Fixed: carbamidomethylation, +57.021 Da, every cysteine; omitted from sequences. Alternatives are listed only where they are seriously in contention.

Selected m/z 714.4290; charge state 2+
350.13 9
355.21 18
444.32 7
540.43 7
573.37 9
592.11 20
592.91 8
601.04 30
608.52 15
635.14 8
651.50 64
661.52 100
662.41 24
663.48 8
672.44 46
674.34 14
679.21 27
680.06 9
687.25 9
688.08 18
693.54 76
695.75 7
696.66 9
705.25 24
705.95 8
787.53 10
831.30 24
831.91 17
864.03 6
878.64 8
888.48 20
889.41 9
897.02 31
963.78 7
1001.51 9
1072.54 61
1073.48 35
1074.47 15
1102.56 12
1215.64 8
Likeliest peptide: VLLTLDVTEAVVR
Confidence in the match: highly likely
Mods: none
Elemental formula: C64H114N16O20
Monoisotopic mass: 1426.8395 Da
Intensity explained: 18%
Observed mass: 1426.843 Da
Order taken from the database: V1-L2, D6-V7, A10-R13
Interpreted peaks: 355.21 (y3-H2O) | 444.32 (y4) | 540.43 (b5) | 573.37 (y5) | 608.52 (y11++) | 674.34 (y6) | 705.25 (precursor-H2O++) | 888.48 (y8) | 889.41 (y8 isotope) | 1001.51 (y9) | 1102.56 (y10) | 1215.64 (y11)

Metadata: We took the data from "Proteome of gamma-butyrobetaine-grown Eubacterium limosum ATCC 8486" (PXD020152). Derived from Eubacterium limosum. The digest was prepared with trypsin. The experiment used Orbitrap Fusion as its mass spectrometer. Fragment masses are of low resolution, good to about 0.5 m/z.